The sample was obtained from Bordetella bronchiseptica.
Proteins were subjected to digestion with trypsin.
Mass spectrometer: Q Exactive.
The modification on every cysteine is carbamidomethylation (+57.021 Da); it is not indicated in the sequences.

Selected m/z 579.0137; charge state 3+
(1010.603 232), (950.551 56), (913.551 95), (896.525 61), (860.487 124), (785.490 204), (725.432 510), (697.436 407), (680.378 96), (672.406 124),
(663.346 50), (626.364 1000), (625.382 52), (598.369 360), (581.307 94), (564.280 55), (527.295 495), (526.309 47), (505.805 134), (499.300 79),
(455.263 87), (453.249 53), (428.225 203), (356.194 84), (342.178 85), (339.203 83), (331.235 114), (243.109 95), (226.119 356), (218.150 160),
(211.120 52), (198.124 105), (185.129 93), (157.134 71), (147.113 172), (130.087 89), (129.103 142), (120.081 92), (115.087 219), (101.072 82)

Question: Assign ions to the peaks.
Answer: imm Q at 101.07, y1-H2O at 129.10, y1-NH3 at 130.09, y1 at 147.11, internal LA-CO at 157.13, internal LA at 185.13, internal PQ-CO at 198.12, b2-NH3 at 211.12, y2 at 218.15, internal PQ at 226.12, internal NQ at 243.11, y3 at 331.24, internal PQL at 339.20, internal NQV at 342.18, internal QLN at 356.19, b4 at 428.23, internal PQLN at 453.25, internal LNQV at 455.26, a5 at 499.30, y9²⁺ at 505.81, b5 at 527.30, internal PQLNQ at 581.31, a6 at 598.37, b6 at 626.36, y6 at 672.41, internal PQLNQV at 680.38, a7 at 697.44, b7 at 725.43, y7 at 785.49, y8-NH3 at 896.53, y8 at 913.55, b9 at 950.55, y9 at 1010.60

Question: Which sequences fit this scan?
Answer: ARAEVVVPQLNQVLAK (prob. 0.99)